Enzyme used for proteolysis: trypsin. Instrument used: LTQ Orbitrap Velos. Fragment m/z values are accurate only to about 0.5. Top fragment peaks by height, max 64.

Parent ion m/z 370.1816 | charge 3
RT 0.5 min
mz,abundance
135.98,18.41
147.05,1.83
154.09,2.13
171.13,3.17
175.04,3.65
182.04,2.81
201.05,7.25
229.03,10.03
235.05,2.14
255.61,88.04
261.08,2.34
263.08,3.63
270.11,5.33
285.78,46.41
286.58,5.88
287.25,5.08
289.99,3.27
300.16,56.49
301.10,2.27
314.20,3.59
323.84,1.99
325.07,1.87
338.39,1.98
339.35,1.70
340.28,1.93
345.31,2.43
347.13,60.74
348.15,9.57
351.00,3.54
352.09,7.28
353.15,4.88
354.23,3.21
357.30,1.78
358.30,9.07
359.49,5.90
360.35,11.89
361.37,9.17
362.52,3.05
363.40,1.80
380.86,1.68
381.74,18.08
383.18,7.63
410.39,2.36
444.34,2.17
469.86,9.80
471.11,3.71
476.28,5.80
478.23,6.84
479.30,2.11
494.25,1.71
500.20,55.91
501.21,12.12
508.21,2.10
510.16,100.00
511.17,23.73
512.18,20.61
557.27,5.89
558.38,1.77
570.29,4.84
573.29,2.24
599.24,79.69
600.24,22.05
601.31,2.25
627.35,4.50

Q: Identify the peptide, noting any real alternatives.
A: RLDDVYGDR (99%)

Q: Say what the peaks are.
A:
m/z 135.98: Y immonium
m/z 175.04: y1
m/z 255.61: y4^2
m/z 270.11: b2
m/z 289.99: y2
m/z 300.16: b5^2
m/z 347.13: y3
m/z 381.74: b6^2
m/z 500.20: b4
m/z 501.21: b4 isotope
m/z 510.16: y4
m/z 511.17: y4 isotope
m/z 599.24: b5
m/z 600.24: b5 isotope

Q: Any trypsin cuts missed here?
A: The peptide has 1, after R1.

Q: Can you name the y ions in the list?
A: y1, y2, y3 and y4.